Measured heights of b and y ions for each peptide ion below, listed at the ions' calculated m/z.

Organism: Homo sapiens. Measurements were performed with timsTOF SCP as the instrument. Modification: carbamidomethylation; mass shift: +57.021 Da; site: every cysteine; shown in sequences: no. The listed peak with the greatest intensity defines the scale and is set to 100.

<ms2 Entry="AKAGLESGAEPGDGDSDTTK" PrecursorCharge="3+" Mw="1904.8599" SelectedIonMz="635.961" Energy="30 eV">
<mz>464.235 496.712 561.233 570.325 592.283 657.357 714.378 723.316 733.300 785.415 838.342 895.364 914.458 992.417 1068.532 1336.550</mz>
<intensity>71 97 83 61 83 66 62 71 100 55 74 21 55 83 94 55</intensity>
<annotation>"y4" "y10 2+" "y11 2+" "b6" "b13 2+" "b7" "b8" "y7" "y15 2+" "b9" "y8" "y9" "b10" "y10" "b12" "y14"</annotation>
</ms2>

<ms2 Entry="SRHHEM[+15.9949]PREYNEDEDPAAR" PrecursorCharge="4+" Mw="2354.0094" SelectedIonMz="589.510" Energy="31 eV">
<mz>317.193 324.154 329.661 381.199 414.246 518.258 524.249 529.273 590.249 647.301 658.315 773.342 791.844 849.358 891.389 902.385 971.393</mz>
<intensity>67 52 100 89 62 57 46 67 70 7 76 45 62 44 79 26 84</intensity>
<annotation>"y3" "b5 2+" "y6 2+" "b3" "y4" "b4" "b8 2+" "y5" "y10 2+" "b5" "y6" "y7" "b12 2+" "b13 2+" "b7" "y8" "b15 2+"</annotation>
</ms2>

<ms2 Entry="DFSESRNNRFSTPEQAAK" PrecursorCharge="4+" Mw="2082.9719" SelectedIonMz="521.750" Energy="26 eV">
<mz>263.103 322.174 417.246 546.288 567.799 643.341 721.326 834.374 978.489</mz>
<intensity>57 100 49 50 88 64 71 100 43</intensity>
<annotation>"b2" "y6 2+" "y4" "y5" "y10 2+" "y6" "b12 2+" "b14 2+" "y9"</annotation>
</ms2>

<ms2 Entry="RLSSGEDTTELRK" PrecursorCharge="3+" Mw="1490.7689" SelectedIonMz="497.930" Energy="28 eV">
<mz>303.214 323.698 416.298 431.735 474.225 501.278 545.341 630.321 646.388 745.348 747.436 846.395 862.463</mz>
<intensity>42 100 48 48 50 54 52 56 71 75 50 19 63</intensity>
<annotation>"y2" "y5 2+" "y3" "y7 2+" "b9 2+" "b5" "y4" "b6" "y5" "b7" "y6" "b8" "y7"</annotation>
</ms2>

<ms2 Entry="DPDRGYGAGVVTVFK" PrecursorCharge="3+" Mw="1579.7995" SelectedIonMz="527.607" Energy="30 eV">
<mz>494.297 541.237 593.366 692.434 749.456 889.380</mz>
<intensity>65 47 58 28 70 100</intensity>
<annotation>"y4" "b5" "y5" "y6" "y7" "b9"</annotation>
</ms2>

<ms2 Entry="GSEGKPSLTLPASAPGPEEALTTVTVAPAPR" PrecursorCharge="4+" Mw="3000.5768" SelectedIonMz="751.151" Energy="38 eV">
<mz>440.262 511.299 556.273 970.520 1296.679 1608.859</mz>
<intensity>64 84 61 84 13 100</intensity>
<annotation>"y4" "y5" "b6" "b10" "b14" "y16"</annotation>
</ms2>